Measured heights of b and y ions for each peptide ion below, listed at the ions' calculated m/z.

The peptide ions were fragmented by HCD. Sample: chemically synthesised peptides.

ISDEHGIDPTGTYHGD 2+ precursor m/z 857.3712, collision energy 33
	191.066=1 <y2>
	201.123=3 <b2>
	316.150=8 <b3>
	328.125=100 <y3>
	445.193=4 <b4>
	491.188=18 <y4>
	533.246=1 <b10^2+>
	538.238=1 <y10^2+>
	582.252=30 <b5>
	592.236=7 <y5>
	612.281=4 <b12^2+>
	635.278=26 <y12^2+>
	639.273=41 <b6>
	649.258=16 <y6>
	699.800=6 <y13^2+>
	750.305=7 <y7>
	752.357=25 <b7>
	757.313=5 <y14^2+>
	762.342=8 <b14^2+>
	790.852=5 <b15^2+>
	800.829=14 <y15^2+>
	847.358=95 <y8>
	867.384=76 <b8>
	962.385=23 <y9>
	964.437=1 <b9>
	1065.485=3 <b10>
	1075.469=6 <y10>
	1122.506=3 <b11>
	1132.491=31 <y11>
	1223.554=7 <b12>
	1269.549=8 <y12>
	1386.617=12 <b13>

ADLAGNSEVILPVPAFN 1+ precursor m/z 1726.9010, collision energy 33
	133.061=2 <y1>
	280.129=20 <y2>
	300.155=10 <b3>
	351.166=2 <y3>
	371.193=7 <b4>
	428.214=3 <b5>
	448.219=100 <y4>
	542.257=8 <b6>
	547.287=4 <y5>
	629.289=7 <b7>
	644.340=15 <y6>
	757.424=12 <y7>
	758.332=13 <b8>
	857.400=21 <b9>
	970.484=11 <b10>
	1083.568=3 <b11>

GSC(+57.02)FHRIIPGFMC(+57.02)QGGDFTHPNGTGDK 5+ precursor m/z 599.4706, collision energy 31
	145.061=2 <b2>
	147.113=27 <y1>
	305.091=4 <b3>
	319.161=8 <y3>
	373.164=4 <b6^2+>
	413.196=10 <y8^2+>
	420.209=4 <y4>
	429.706=19 <b7^2+>
	463.720=6 <y9^2+>
	477.230=13 <y5>
	486.248=44 <b8^2+>
	530.892=5 <y15^3+>
	534.774=8 <b9^2+>
	537.254=19 <y10^2+>
	563.285=59 <b10^2+>
	591.273=18 <y6>
	594.768=10 <y11^2+>
	636.819=100 <b11^2+>
	651.789=84 <y13^2+>
	688.326=83 <y7>
	702.339=31 <b12^2+>
	715.818=8 <y14^2+>
	782.354=7 <b13^2+>
	795.834=7 <y15^2+>
	825.385=14 <y8>
	858.404=8 <b7>
	926.433=8 <y9>
	971.488=44 <b8>
	1073.501=6 <y10>
	1125.562=6 <b10>
	1272.631=8 <b11>

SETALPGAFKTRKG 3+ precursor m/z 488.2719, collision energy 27
	204.134=1 <y2>
	217.082=38 <b2>
	295.193=1 <y5^2+>
	318.130=5 <b3>
	360.235=1 <y3>
	368.727=1 <y6^2+>
	389.167=1 <b4>
	404.245=1 <y7^2+>
	432.756=3 <y8^2+>
	461.283=3 <y4>
	481.283=100 <y9^2+>
	537.825=28 <y10^2+>
	573.343=23 <y11^2+>
	589.378=3 <y5>
	623.867=78 <y12^2+>
	688.388=2 <y13^2+>
	736.446=2 <y6>
	807.484=1 <y7>
	864.505=2 <y8>
	961.558=12 <y9>
	1074.642=1 <y10>